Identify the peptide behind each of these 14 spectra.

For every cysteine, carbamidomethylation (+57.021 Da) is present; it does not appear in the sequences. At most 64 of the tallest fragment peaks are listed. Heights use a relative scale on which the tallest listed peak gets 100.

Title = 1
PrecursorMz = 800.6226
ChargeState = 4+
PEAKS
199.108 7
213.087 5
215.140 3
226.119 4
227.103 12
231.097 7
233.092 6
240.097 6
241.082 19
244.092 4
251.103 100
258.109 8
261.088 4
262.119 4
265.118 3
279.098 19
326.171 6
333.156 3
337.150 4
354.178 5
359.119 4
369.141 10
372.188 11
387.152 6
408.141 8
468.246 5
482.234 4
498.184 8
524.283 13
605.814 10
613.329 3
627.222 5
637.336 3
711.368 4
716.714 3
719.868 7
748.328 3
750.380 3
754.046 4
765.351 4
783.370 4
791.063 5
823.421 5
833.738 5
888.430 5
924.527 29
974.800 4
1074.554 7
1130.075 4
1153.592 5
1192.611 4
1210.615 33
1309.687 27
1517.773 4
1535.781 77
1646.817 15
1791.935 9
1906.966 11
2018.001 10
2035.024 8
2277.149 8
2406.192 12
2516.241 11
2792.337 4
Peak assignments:
199.108  int. PE-28
226.119  int. QP
227.103  int. PE
240.097  int. EQ-18
244.092  int. QD
251.103  a2
258.109  int. EQ
261.088  b2-18
265.118  y2-18
279.098  b2
326.171  int. PEV
369.141  int. EEQ-18
372.188  int. QDK
387.152  int. EEQ
408.141  b3
468.246  y4
605.814  y12^2
716.714  y20^3
719.868  y14^2
823.421  y16-18^2
888.430  y24^3
924.527  y8
1074.554  y20^2
1130.075  y21-18^2
1153.592  y11
1192.611  y12-18
1210.615  y12
1309.687  y13
1517.773  y15-18
1535.781  y15
1646.817  y16-17
1791.935  y17
1906.966  y18
2018.001  y19-17
2035.024  y19
2277.149  y21
2406.192  y22
2516.241  y23-18
2792.337  y25
Candidates, best first:
1. DYEEEQEEIQDKQPEVGGGDARKTKGTY (prob. 99%)
Theoretical neutral mass: 3198.4589 Da
Matched intensity: 80%
Source protein: Spliceosome RNA helicase DDX39B homolog (hel-1, Q18212)
Protein positions: 8-35
Protein's organism: Caenorhabditis elegans

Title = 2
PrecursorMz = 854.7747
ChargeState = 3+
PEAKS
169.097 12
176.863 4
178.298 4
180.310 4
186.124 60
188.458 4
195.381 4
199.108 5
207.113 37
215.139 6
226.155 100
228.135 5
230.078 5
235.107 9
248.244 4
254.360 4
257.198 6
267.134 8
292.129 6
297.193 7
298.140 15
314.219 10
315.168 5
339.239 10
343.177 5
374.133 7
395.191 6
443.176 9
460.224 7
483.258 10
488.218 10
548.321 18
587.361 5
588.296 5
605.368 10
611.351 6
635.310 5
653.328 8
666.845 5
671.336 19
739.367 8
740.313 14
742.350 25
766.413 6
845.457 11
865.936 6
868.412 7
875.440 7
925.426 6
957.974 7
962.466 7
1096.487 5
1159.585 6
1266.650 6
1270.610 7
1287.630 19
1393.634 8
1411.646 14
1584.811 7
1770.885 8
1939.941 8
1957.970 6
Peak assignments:
207.113  a2
235.107  b2
267.134  y2
292.129  b3
297.193  int. KPA
298.140  int. PAE
314.219  int. GKK
339.239  int. PKL
395.191  int. PAEP
443.176  int. EPSE
483.258  int. PKAAD
548.321  b5
587.361  y5-18
605.368  y5
635.310  b12-18^2
845.457  b8
1270.610  b12-17
1287.630  b12
1939.941  b19-18
1957.970  b19
Candidates, best first:
1. SFGKKPAEPSEEPKAADSTPKLTF (prob. 90%)
Theoretical neutral mass: 2561.3013 Da
Matched intensity: 32%
Source protein: Nuclear pore complex protein npp-16 (npp-16, Q7K6X4)
Protein positions: 246-269
Protein's organism: Caenorhabditis elegans

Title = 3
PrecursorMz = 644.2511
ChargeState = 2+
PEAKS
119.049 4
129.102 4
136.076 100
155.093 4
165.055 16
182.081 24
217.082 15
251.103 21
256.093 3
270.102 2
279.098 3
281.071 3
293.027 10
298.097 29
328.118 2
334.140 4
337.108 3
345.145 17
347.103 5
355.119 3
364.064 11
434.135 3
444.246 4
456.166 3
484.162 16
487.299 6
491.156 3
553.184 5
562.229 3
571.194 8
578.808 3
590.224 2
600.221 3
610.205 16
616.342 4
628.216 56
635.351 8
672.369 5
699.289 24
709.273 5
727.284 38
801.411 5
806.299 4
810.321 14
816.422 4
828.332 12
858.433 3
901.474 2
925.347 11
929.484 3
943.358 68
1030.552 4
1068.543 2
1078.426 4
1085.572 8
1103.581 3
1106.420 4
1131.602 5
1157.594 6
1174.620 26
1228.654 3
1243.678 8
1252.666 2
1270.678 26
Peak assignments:
136.076  Y immonium
182.081  y1
217.082  int. ES
251.103  int. DY-28
270.102  a2
279.098  int. DY
298.097  b2
337.108  b3-18
345.145  y2
347.103  int. CGE
355.119  b3
434.135  int. CGES
456.166  a4
484.162  b4
553.184  b5-18
571.194  b5
600.221  a6
610.205  b6-18
628.216  b6
699.289  a7
709.273  b7-18
727.284  b7
810.321  b8-18
828.332  b8
925.347  b9-18
943.358  b9
1078.426  a10
1106.420  b10
Candidates, best first:
1. HCGESGVTDYY (prob. 99%)
Theoretical neutral mass: 1286.4874 Da
Matched intensity: 71%
Source protein: Probable methylcrotonoyl-CoA carboxylase beta chain, mitochondrial (mccc-2, P34385)
Protein positions: 311-321
Protein's organism: Caenorhabditis elegans

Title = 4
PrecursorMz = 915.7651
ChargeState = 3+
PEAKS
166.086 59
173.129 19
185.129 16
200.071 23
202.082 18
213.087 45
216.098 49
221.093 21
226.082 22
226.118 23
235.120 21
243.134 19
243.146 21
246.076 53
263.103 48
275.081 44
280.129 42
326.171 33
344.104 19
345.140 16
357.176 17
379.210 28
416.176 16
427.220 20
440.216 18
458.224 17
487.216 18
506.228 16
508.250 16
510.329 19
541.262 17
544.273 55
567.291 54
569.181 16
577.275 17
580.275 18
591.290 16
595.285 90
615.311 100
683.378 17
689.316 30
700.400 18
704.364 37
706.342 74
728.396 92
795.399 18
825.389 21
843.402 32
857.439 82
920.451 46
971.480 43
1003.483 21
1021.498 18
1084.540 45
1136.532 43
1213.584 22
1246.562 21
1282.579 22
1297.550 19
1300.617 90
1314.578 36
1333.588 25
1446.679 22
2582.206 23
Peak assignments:
166.086  y1
185.129  int. AL
202.082  int. NS
213.087  int. PD
216.098  int. NT
226.118  b2-17
235.120  int. HP
243.134  int. LE
243.146  b2
263.103  y2-17
275.081  int. NC
280.129  y2
326.171  int. PDL
345.140  int. NTE
357.176  int. LEN
379.210  int. GLAH
416.176  int. NTEA
427.220  int. PDLT
541.262  int. PDLTN
544.273  b5
615.311  b6
689.316  y6-17
700.400  a7
706.342  y6
728.396  b7
825.389  y7-18
843.402  y7
857.439  b8
971.480  b9
1084.540  y10
1213.584  y11
1300.617  y12
1314.578  b12-18
Candidates, best first:
1. KNTEAALENCNSISEGLAHPDLTNF (prob. 99%)
Theoretical neutral mass: 2744.2712 Da
Matched intensity: 62%
Source protein: Nucleolar protein 56 (nol-56, Q21276)
Protein positions: 57-81
Protein's organism: Caenorhabditis elegans

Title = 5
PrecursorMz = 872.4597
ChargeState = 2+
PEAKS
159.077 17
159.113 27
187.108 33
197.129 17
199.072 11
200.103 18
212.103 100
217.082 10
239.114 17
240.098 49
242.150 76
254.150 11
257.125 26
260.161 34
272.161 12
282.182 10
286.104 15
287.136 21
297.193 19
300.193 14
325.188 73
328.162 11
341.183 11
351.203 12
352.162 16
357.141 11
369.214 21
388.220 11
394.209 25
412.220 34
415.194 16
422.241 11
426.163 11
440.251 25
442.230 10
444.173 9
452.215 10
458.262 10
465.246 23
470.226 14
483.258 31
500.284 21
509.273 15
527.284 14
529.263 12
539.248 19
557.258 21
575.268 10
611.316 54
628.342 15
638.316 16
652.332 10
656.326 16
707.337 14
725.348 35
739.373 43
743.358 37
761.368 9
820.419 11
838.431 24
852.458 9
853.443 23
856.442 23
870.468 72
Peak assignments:
159.113  a2
187.108  b2
242.150  y2-18
254.150  int. LGT-18
260.161  y2
272.161  int. LGT
282.182  b3-18
287.136  int. SAQ
300.193  b3
325.188  int. IPN
328.162  int. AQQ
388.220  y3
412.220  int. SIPN
415.194  int. SAQQ
440.251  b5-18
442.230  y4-17
458.262  b5
483.258  int. PNISA
527.284  b6-18
529.263  y5-17
611.316  int. PNISAQ
656.326  b7-18
743.358  b8-18
761.368  b8
852.458  y8-18
853.443  y8-17
856.442  b9-18
870.468  y8
Candidates, best first:
1. SVLGTSESIPNISAQQL (prob. 90%)
Theoretical neutral mass: 1742.9050 Da
Matched intensity: 50%
Source protein: Cytochrome b-c1 complex subunit 1, mitochondrial (ucr-1, P98080)
Protein positions: 190-206
Protein's organism: Caenorhabditis elegans

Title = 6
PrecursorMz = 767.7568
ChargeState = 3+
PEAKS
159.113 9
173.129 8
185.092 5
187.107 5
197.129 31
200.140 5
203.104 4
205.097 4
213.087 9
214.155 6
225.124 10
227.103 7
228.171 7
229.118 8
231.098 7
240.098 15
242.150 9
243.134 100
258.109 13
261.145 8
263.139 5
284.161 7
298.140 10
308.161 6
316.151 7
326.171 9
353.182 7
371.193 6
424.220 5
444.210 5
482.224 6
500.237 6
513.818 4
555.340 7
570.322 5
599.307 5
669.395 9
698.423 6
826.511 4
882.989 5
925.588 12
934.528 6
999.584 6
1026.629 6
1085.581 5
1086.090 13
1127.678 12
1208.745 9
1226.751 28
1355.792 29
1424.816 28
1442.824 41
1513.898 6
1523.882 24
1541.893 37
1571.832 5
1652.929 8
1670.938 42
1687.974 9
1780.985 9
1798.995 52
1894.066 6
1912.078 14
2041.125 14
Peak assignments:
159.113  int. SV-28
185.092  int. TT-18
187.107  int. SV
203.104  int. TT
214.155  int. QL-28
228.171  b2
229.118  int. VE
240.098  int. EQ-18
242.150  int. QL
243.134  y2-18
258.109  int. EQ
261.145  y2
298.140  int. VES-18
316.151  int. VES
353.182  int. EQL-18
371.193  int. EQL
444.210  int. SVEQ
500.237  int. EQLE
513.818  b10^2
555.340  b11-18^2
669.395  b13-18^2
826.511  b8
925.588  b9
1026.629  b10
1085.581  b20^2
1086.090  b20^2 iso1
1127.678  b11
1208.745  b12-18
1226.751  b12
1355.792  b13
1424.816  b14-18
1442.824  b14
1513.898  a15
1523.882  b15-18
1541.893  b15
1652.929  b16-18
1670.938  b16
1780.985  b17-18
1798.995  b17
1894.066  b18-18
1912.078  b18
2041.125  b19
Candidates, best first:
1. VKKKSGPTVTTVESVEQLEEL (prob. 99%)
Theoretical neutral mass: 2300.2475 Da
Matched intensity: 80%
Source protein: Protein disulfide-isomerase 1 (pdi-1, Q17967)
Protein positions: 125-145
Protein's organism: Caenorhabditis elegans

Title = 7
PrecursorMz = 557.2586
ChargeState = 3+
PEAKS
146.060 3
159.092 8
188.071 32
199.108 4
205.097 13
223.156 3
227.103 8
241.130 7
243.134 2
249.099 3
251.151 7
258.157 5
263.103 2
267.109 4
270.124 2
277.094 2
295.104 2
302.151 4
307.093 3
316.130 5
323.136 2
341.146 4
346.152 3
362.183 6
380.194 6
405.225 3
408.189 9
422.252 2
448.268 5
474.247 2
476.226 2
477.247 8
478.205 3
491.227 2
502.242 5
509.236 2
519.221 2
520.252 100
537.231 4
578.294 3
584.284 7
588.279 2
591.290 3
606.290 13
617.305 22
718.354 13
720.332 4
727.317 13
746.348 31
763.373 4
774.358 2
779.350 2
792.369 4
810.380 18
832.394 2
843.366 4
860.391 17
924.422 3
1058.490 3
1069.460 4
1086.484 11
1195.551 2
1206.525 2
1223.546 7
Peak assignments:
159.092  W immonium
199.108  int. PE-28
205.097  y1
223.156  int. HL-28
227.103  int. PE
241.130  b2-17
243.134  int. LE
249.099  int. EH-18
251.151  int. HL
258.157  b2
263.103  int. FD
267.109  int. EH
316.130  y2-18
323.136  int. PEN-18
341.146  int. PEN
362.183  int. EHL-18
380.194  int. EHL
405.225  b3
477.247  int. PEHL
478.205  int. NPEH
502.242  b4-18
509.236  int. EHLE
520.252  b4
584.284  y4
606.290  int. PEHLE
617.305  b5
718.354  a6
746.348  b6
792.369  y6-18
810.380  y6
832.394  a7
843.366  b7-17
860.391  b7
924.422  y7
1058.490  a9
1069.460  b9-17
1086.484  b9
1195.551  a10
1206.525  b10-17
1223.546  b10
Candidates, best first:
1. TRFDPENPEHLEW (prob. 99%)
Theoretical neutral mass: 1668.7532 Da
Matched intensity: 77%
Source protein: NUC153 domain-containing protein (CELE_K07F5.14, Q21298)
Protein positions: 192-204
Protein's organism: Caenorhabditis elegans

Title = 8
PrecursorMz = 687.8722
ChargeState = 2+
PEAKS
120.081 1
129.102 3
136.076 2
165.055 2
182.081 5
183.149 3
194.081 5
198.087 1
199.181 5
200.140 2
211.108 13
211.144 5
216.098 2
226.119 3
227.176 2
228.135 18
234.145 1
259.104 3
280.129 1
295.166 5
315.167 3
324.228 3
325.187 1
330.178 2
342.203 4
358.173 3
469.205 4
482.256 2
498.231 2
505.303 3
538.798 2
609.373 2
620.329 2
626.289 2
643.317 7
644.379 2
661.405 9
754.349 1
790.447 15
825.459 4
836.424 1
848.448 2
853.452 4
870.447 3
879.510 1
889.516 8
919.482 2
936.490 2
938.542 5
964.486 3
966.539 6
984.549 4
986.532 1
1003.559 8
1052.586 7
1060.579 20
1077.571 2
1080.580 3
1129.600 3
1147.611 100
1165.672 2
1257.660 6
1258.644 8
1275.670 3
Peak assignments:
136.076  Y immonium
182.081  y1
183.149  int. PI-28
198.087  int. QS-18
199.181  int. IL-28
200.140  a2
211.108  b2-17
211.144  int. PI
216.098  int. QS
227.176  int. IL
228.135  b2
259.104  int. SGN
295.166  y2
315.167  b3
324.228  int. PIL
358.173  int. SGNV
469.205  b5-17
505.303  y4
644.379  y5-17
661.405  y5
790.447  y6
870.447  b8
889.516  y7
986.532  y8-17
1003.559  y8
1052.586  a10
1060.579  y9
1080.580  b10
1129.600  y10-18
1147.611  y10
1257.660  y11-18
1258.644  y11-17
1275.670  y11
Candidates, best first:
1. VQSGNVERPILY (prob. 99%)
Theoretical neutral mass: 1373.7303 Da
Matched intensity: 77%
Source protein: Acyl-coenzyme A thioesterase 8 (C37H5.13, Q95Q68)
Protein positions: 161-172
Protein's organism: Caenorhabditis elegans

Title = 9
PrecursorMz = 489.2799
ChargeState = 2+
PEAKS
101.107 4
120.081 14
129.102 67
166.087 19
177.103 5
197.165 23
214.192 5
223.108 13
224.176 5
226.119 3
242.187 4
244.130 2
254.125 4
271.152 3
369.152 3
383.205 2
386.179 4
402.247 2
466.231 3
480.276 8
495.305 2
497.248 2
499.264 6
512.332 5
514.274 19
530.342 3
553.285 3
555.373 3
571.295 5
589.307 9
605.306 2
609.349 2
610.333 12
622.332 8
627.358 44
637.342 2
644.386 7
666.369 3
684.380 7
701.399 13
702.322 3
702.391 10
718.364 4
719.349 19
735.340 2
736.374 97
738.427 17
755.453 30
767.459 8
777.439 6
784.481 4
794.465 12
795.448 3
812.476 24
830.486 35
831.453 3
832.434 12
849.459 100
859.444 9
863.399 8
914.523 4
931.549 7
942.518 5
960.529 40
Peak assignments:
101.107  a1
120.081  F immonium
166.087  y1
214.192  a2
223.108  y2
224.176  b2-18
242.187  b2
244.130  int. DK
271.152  int. NR
386.179  int. NRD
466.231  y4
480.276  prec-18^2
495.305  b4-17
499.264  int. INRD
512.332  b4
514.274  int. NRDK
605.306  y5-17
609.349  b5-18
610.333  b5-17
622.332  y5
627.358  b5
718.364  y6-18
719.349  y6-17
736.374  y6
738.427  b6-17
755.453  b6
784.481  a7
794.465  b7-18
795.448  b7-17
812.476  b7
831.453  y7-18
832.434  y7-17
849.459  y7
Candidates, best first:
1. KINRDKGF (prob. 99%)
Theoretical neutral mass: 976.5454 Da
Matched intensity: 63%

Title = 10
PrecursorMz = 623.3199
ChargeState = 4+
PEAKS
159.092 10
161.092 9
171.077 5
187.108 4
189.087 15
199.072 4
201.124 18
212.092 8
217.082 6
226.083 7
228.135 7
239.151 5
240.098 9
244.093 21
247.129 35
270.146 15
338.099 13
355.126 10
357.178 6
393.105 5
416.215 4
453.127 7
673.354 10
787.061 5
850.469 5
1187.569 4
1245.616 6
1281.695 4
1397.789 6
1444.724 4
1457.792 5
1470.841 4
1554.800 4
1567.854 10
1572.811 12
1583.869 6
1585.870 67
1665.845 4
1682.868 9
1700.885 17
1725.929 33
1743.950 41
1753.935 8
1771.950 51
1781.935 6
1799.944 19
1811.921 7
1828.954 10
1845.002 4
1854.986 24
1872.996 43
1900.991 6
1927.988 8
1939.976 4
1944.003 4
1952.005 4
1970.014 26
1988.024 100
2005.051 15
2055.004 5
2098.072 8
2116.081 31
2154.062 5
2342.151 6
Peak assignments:
159.092  W immonium
161.092  a2
171.077  b2-18
189.087  b2
199.072  int. TD-18
201.124  int. TV
217.082  int. TD
228.135  int. VQ
244.093  int. DQ
247.129  y2
270.146  b3-18
357.178  y3-18
416.215  b4
673.354  b6
787.061  b20^3
1470.841  b13
1567.854  b14-18
1585.870  b14
1743.950  a15
1753.935  b15-18
1771.950  b15
1845.002  a16
1854.986  b16-18
1872.996  b16
1970.014  b17-18
1988.024  b17
2098.072  b18-18
2116.081  b18
2342.151  b20-17
Candidates, best first:
1. STVQKEKKKREGADWTDQQDL (prob. 99%)
Theoretical neutral mass: 2489.2510 Da
Matched intensity: 68%
Source protein: Probable methylcrotonoyl-CoA carboxylase beta chain, mitochondrial (mccc-2, P34385)
Protein positions: 528-548
Protein's organism: Caenorhabditis elegans

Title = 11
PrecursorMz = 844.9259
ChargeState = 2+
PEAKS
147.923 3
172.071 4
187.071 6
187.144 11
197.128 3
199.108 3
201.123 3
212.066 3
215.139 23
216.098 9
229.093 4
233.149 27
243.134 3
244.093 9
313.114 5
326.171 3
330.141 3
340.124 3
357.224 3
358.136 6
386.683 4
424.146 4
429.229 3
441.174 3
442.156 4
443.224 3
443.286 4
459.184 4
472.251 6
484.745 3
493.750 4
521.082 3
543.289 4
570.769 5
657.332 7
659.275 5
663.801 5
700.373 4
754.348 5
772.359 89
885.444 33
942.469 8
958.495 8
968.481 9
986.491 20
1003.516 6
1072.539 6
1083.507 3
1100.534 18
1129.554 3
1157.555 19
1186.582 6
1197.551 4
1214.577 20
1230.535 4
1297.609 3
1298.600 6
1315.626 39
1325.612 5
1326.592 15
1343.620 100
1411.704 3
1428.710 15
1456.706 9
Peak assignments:
172.071  int. NG
187.071  int. DA
201.123  b2
215.139  y2-18
216.098  int. TN
229.093  int. NGG
233.149  y2
243.134  int. EI
244.093  int. GGE
330.141  int. TNGG
357.224  b3
358.136  int. NGGE
443.224  b8^2
472.251  b4
484.745  b9-18^2
493.750  b9^2
543.289  b5
570.769  b11-17^2
657.332  b6
663.801  b13-17^2
754.348  b7-18
772.359  b7
885.444  b8
958.495  a9
968.481  b9-18
986.491  b9
1072.539  a10
1083.507  b10-17
1100.534  b10
1129.554  a11
1157.555  b11
1186.582  a12
1197.551  b12-17
1214.577  b12
1315.626  a13
1325.612  b13-18
1326.592  b13-17
1343.620  b13
1428.710  a14
1456.706  b14
Candidates, best first:
1. LSRDANDITNGGEITL (prob. 99%)
Theoretical neutral mass: 1687.8377 Da
Matched intensity: 85%
Source protein: Aspartic protease 3 (asp-3, P55956)
Protein positions: 217-232
Protein's organism: Caenorhabditis elegans

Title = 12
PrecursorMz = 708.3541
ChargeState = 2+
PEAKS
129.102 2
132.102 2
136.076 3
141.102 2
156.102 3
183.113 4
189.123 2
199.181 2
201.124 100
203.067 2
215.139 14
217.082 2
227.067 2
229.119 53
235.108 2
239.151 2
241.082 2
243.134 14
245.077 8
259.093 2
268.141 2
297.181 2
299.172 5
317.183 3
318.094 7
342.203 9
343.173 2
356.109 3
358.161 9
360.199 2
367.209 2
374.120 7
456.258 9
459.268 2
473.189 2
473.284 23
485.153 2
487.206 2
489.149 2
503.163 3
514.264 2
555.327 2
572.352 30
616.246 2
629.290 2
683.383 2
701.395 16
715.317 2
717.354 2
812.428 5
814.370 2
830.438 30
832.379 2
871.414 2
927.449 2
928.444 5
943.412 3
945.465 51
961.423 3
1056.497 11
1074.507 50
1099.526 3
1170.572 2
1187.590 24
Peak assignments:
132.102  y1
189.123  y2
201.124  a2
215.139  int. LE-28
217.082  int. ED-28
227.067  int. ED-18
229.119  b2
241.082  int. EE-18
243.134  int. LE
245.077  int. ED
259.093  int. EE
299.172  y3-18
317.183  y3
342.203  b3
356.109  int. EDE-18
358.161  int. LED
374.120  int. EDE
456.258  y4-17
473.189  int. DEEV
473.284  y4
487.206  int. LEDE
503.163  int. EDEE
514.264  int. EEVR
555.327  y5-17
572.352  y5
683.383  y6-18
701.395  y6
715.317  b6
812.428  y7-18
830.438  y7
927.449  y8-18
928.444  y8-17
945.465  y8
1056.497  y9-18
1074.507  y9
1099.526  b9
1170.572  y10-17
1187.590  y10
Candidates, best first:
1. DILEDEEVRQGL (prob. 99%)
Theoretical neutral mass: 1414.6940 Da
Matched intensity: 89%
Source protein: Glutaredoxin 3 (glrx-3, H2KZJ5)
Protein positions: 290-301
Protein's organism: Caenorhabditis elegans

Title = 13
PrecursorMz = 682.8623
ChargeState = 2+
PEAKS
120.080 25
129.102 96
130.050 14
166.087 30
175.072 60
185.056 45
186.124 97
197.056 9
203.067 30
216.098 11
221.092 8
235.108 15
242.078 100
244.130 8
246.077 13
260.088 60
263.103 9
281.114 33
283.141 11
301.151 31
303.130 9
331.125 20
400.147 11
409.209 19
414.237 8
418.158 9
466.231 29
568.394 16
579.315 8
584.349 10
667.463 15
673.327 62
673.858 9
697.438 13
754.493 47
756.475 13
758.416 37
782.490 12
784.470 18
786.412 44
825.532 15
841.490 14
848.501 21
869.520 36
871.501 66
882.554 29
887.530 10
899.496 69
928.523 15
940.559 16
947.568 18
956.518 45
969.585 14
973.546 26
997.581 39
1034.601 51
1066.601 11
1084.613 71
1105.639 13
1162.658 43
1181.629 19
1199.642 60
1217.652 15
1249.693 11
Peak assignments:
120.080  F immonium
166.087  y1
175.072  a2
185.056  b2-18
186.124  int. GK
203.067  b2
216.098  int. SGA
242.078  b3-18
244.130  int. KD
260.088  b3
263.103  y2-18
281.114  y2
301.151  int. GKD
303.130  a4
331.125  b4
400.147  b5-18
409.209  y3
414.237  int. IGKD
418.158  b5
466.231  y4
579.315  y5
673.327  b7
673.858  prec-18^2
758.416  a8
786.412  b8
848.501  y7
871.501  a9
899.496  b9
928.523  a10
947.568  y8
956.518  b10
1034.601  y9
1066.601  b11-18
1084.613  b11
1105.639  y10
1162.658  y11
1181.629  b12-18
1199.642  b12
1249.693  y12
Candidates, best first:
1. DSGASVRIIGKDF (prob. 99%)
Theoretical neutral mass: 1363.7096 Da
Matched intensity: 72%

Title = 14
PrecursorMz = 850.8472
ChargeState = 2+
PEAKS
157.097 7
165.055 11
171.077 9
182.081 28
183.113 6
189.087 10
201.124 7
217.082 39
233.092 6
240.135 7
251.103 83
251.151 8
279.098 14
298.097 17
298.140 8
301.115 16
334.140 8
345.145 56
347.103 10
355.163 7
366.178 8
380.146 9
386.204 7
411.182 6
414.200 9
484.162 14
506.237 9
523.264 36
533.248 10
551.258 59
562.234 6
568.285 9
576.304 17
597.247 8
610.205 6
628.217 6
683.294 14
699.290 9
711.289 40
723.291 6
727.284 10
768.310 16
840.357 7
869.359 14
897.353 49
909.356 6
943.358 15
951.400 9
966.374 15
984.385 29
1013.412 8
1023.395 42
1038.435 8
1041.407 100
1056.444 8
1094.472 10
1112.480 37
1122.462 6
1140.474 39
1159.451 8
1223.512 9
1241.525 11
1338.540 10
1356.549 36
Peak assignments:
157.097  int. GV
182.081  y1
183.113  int. VT-18
189.087  int. ES-28
201.124  int. VT
217.082  int. ES
251.103  int. DY-28
251.151  int. LH
279.098  int. DY
298.097  int. HC
301.115  b4
345.145  y2
347.103  int. CGE
366.178  int. DLH
380.146  int. TDY
386.204  a5
411.182  int. LHC
414.200  b5
484.162  int. HCGE
523.264  a6
533.248  b6-18
551.258  b6
683.294  a7
711.289  b7
768.310  b8
869.359  a9
897.353  b9
966.374  b10-18
984.385  b10
1013.412  a11
1023.395  b11-18
1041.407  b11
1112.480  a12
1122.462  b12-18
1140.474  b12
1223.512  b13-18
1241.525  b13
1338.540  b14-18
1356.549  b14
Candidates, best first:
1. GGADLHCGESGVTDYY (prob. 99%)
Theoretical neutral mass: 1699.6784 Da
Matched intensity: 82%
Source protein: Probable methylcrotonoyl-CoA carboxylase beta chain, mitochondrial (mccc-2, P34385)
Protein positions: 306-321
Protein's organism: Caenorhabditis elegans

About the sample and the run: Taxon: Caenorhabditis elegans. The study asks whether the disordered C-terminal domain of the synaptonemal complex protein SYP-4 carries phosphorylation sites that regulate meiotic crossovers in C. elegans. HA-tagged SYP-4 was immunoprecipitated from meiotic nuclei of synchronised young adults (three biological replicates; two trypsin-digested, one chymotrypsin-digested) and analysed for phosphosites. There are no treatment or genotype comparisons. Enzyme: chymotrypsin.